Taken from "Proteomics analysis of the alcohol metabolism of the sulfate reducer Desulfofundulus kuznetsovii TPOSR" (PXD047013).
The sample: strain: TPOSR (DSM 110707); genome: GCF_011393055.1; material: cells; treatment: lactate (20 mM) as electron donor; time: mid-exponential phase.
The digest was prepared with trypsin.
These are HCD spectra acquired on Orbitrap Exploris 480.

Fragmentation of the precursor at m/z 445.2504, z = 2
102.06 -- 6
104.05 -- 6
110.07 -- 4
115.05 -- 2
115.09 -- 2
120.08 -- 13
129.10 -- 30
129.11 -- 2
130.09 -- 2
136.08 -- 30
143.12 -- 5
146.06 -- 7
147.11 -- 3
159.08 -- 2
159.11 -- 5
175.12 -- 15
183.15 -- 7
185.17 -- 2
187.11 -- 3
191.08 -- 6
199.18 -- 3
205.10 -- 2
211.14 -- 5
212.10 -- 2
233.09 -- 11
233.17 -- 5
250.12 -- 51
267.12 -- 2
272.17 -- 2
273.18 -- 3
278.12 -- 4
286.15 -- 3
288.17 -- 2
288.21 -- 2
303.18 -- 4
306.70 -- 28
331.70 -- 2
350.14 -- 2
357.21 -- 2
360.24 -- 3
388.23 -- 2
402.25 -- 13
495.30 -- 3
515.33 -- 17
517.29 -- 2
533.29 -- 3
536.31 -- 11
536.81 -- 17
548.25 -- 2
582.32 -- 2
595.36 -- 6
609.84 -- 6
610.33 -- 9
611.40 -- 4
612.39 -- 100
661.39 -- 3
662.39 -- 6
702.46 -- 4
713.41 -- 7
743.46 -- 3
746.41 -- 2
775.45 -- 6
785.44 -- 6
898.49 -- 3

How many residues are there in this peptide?
7 residues long.

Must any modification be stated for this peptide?
No, nothing to report.

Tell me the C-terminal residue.
R, arginine.

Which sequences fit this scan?
NYPLVQR, probability 99%

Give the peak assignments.
129.11 (immonium R) | 136.08 (immonium Y) | 175.12 (y1) | 183.15 (int PL-CO) | 211.14 (int PL) | 250.12 (a2) | 278.12 (b2) | 286.15 (y2-NH3) | 303.18 (y2) | 306.70 (y5++) | 388.23 (y6++) | 402.25 (y3) | 515.33 (y4) | 595.36 (y5-NH3) | 612.39 (y5) | 775.45 (y6)

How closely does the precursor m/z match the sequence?
The computed m/z is 445.2482; the error is therefore +5.0 ppm.